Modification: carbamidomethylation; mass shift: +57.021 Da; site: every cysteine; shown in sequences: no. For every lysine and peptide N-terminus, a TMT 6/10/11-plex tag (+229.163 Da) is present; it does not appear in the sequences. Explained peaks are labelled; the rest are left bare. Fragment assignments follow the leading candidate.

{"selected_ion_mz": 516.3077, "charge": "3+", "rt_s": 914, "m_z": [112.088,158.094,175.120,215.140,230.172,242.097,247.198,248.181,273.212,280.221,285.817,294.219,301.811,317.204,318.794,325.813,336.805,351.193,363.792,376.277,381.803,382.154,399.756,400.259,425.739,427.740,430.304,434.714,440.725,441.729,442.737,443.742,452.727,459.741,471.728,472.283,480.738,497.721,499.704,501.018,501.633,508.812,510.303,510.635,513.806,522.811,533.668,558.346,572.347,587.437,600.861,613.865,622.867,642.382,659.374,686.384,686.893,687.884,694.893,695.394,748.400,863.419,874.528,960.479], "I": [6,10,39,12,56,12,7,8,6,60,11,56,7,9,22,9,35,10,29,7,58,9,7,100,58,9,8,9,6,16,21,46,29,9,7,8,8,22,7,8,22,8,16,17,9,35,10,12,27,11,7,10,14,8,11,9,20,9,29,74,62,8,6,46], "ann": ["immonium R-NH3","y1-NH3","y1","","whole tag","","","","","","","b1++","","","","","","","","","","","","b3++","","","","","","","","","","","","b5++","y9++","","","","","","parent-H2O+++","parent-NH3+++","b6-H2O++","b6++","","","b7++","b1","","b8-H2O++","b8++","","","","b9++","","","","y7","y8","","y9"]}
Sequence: KPDGSTVTQR, probable
Modified residues: only the fixed ones
Explained intensity: 42%
Protein: Pyridoxal kinase (Pdxk, Q8K183)
Location: 209-218
Protein's organism: Mus musculus
Order not shown by the fragments: G4-S5

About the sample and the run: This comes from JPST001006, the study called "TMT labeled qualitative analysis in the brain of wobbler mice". This one is from Mus musculus. Recorded for this sample: material: brain; tmt mix: wobbler and wild type; fraction: 12. Protease for the digest: trypsin. Measurements were performed with Q Exactive as the instrument.